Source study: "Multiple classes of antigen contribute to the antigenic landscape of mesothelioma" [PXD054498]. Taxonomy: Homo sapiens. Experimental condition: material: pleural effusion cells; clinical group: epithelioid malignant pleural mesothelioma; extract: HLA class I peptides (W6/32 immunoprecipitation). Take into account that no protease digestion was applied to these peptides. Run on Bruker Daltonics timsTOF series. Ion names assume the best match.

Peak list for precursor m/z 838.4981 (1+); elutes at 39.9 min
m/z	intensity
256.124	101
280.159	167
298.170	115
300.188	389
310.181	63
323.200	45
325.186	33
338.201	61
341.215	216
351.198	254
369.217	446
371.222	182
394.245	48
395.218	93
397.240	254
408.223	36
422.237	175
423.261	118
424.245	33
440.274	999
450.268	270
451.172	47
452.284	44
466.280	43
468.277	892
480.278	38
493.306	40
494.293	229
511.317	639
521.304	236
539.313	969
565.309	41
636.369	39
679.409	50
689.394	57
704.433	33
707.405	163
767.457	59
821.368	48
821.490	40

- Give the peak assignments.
  256.124: b_3
280.159: int. PSL-H2O
298.170: int. PSL
300.188: y_3
341.215: a_4
351.198: b_4-H2O
369.217: b_4
371.222: y_4
397.240: int. PSLV
450.268: b_5-H2O
468.277: b_5
511.317: a_6
521.304: b_6-H2O
539.313: b_6
636.369: b_7
679.409: a_8
689.394: b_8-H2O
707.405: b_8
767.457: y_8
821.490: p-NH3

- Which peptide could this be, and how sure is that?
  APSLVAPAL
Assignment confidence: 0.99
Competing matches: -

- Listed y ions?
  y3, y4 and y8.

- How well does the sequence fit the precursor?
  The theoretical value, m/z 838.5033, yields a relative error of -6.2 ppm.

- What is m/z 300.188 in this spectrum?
  Ion: y_3. m/z: 300.188. Corresponds to the last 3 residues (PAL), charge 1+.

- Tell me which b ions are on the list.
  b3, b4, b5, b6, b7 and b8.